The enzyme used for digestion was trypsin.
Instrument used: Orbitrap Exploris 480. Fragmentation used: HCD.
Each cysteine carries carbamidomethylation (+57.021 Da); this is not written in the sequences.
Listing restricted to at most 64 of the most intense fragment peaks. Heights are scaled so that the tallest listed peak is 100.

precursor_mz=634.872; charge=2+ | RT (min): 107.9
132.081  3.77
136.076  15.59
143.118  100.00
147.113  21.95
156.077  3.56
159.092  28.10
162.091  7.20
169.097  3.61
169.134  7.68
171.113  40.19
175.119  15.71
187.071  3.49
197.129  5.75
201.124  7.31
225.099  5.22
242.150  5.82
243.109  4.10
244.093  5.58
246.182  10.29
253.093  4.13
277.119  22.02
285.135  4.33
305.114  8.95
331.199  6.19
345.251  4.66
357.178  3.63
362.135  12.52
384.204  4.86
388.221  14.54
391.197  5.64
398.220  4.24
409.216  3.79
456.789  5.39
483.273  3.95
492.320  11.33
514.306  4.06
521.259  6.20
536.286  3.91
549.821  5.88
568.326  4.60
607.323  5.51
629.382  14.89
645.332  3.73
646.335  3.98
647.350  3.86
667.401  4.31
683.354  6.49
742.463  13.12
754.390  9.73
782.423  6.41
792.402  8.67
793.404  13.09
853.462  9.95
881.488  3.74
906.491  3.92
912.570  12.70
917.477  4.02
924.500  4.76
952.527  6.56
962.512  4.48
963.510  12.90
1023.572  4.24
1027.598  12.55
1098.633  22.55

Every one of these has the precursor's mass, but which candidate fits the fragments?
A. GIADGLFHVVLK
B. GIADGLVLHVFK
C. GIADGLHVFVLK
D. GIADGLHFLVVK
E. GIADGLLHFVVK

Answer: E

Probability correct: 0.99
Ions assigned:
m/z 143.118: a2
m/z 147.113: y1
m/z 171.113: b2
m/z 187.071: int AD
m/z 242.150: b3
m/z 244.093: int ADG
m/z 246.182: y2
m/z 285.135: int HF
m/z 345.251: y3
m/z 357.178: b4
m/z 384.204: int HFV
m/z 398.220: int LHF
m/z 456.789: y8++
m/z 483.273: int HFVV
m/z 492.320: y4
m/z 514.306: y9++
m/z 549.821: y10++
m/z 629.382: y5
m/z 742.463: y6
m/z 906.491: b9-H2O
m/z 912.570: y8
m/z 924.500: b9
m/z 1023.572: b10
m/z 1027.598: y9
m/z 1098.633: y10